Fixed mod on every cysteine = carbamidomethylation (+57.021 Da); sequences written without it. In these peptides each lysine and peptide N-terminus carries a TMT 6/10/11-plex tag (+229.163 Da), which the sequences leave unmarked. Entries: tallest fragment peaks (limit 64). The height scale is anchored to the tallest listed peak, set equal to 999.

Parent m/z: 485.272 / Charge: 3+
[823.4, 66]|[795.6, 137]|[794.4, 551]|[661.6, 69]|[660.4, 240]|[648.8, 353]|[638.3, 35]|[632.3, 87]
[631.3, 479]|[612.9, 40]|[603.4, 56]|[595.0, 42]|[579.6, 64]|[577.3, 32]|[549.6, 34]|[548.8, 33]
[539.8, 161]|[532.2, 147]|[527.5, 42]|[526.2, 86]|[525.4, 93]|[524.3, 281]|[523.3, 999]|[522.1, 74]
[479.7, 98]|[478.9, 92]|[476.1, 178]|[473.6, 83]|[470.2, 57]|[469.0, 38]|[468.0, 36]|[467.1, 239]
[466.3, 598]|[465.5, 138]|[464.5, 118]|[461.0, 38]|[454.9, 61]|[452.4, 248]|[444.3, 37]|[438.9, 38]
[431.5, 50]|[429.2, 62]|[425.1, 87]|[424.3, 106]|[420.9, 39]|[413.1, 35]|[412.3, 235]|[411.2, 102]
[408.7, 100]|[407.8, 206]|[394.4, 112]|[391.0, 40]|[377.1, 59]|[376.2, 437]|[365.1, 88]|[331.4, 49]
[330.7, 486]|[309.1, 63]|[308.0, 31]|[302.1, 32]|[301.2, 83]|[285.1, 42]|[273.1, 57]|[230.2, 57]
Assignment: ACAVYHFK
Probability: 0.99
Calculated mass: 1452.7953 Da
Backbone bonds with an ion: 6 of 7
From protein: Uncharacterized protein YMR196W (YMR196W, Q04336)
Organism: Saccharomyces cerevisiae
Peak labels: a1 at 273.1, b1 at 301.2, y3^2 at 330.7, y1 at 376.2, y1 13C at 377.1, y4^2 at 412.3, b6^2 at 466.3, y2 at 523.3, y2 13C at 524.3, b3 at 532.2, b7^2 at 539.8, y7^2 at 577.3, b4 at 631.3, b4 13C at 632.3, y3 at 660.4, b5 at 794.4, b5 13C at 795.6, y4 at 823.4

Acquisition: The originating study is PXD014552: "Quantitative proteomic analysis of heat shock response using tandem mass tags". This one is from Saccharomyces cerevisiae. Fragments were measured at unit resolution, so match them within 0.5 m/z.